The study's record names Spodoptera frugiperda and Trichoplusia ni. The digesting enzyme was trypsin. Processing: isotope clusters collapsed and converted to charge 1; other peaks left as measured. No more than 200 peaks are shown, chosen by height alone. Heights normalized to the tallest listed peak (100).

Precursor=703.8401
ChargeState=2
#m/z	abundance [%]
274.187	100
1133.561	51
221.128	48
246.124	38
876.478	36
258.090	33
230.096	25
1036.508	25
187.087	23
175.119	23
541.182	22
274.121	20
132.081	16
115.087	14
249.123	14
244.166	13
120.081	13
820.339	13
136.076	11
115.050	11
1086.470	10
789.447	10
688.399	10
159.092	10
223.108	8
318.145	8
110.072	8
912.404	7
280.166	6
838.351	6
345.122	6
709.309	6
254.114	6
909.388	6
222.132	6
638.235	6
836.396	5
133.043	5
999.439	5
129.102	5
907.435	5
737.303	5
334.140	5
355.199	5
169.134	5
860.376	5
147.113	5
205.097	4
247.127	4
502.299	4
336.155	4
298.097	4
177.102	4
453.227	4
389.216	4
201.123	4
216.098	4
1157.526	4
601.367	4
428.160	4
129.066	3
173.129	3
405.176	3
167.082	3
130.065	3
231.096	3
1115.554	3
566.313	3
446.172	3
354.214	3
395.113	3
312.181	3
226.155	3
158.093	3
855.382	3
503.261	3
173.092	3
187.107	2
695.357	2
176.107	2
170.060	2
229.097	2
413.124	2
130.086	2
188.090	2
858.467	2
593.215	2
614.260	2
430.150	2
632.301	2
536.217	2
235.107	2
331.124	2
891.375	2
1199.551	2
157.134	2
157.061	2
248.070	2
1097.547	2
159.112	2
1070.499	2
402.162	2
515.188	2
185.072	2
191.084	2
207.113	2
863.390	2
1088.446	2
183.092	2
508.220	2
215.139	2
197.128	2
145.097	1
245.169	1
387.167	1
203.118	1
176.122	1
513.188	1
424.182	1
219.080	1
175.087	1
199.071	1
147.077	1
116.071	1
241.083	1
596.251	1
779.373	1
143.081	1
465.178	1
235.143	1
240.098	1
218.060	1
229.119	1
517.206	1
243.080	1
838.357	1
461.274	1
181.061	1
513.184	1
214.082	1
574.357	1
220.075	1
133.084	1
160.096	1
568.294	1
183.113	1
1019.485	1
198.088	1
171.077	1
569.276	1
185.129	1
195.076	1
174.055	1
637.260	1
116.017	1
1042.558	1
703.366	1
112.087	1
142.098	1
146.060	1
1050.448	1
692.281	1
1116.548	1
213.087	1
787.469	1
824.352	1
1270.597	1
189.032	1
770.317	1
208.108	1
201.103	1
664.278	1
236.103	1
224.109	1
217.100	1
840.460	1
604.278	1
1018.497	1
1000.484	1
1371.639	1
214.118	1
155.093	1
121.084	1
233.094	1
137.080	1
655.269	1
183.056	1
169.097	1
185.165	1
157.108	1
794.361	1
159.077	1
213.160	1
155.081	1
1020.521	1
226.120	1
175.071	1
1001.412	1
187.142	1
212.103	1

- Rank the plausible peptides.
  SWPC(+57.02)STSVLDVR
Match probability: 99%

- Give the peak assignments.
  immonium R-NH3 (112.087); immonium C(cam) (133.043); y1-H2O (157.108); y1-NH3 (158.093); immonium W (159.092); immonium W 13C (160.096); y1 (175.119); y1 13C (176.122); a2 (246.124); a2 13C (247.127); b2 (274.121); y2 (274.187); int. PC(+57.02)S (345.122); y3 (389.216); int. PC(+57.02)ST (446.172); y4 (502.299); b4-H2O (513.188); y5 (601.367); y6 (688.399); y7 (789.447); y8-H2O (858.467); y8 (876.478); y9-H2O (1018.497); y9-NH3 (1019.485); y9 (1036.508); y10-H2O (1115.554); y10-H2O 13C (1116.548); y10 (1133.561)

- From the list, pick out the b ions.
  b2.

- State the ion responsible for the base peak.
  The peak at m/z 274.187 is the ion y2, which here means the last 2 residues (VR), charge 1+.

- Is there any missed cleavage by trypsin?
  Zero.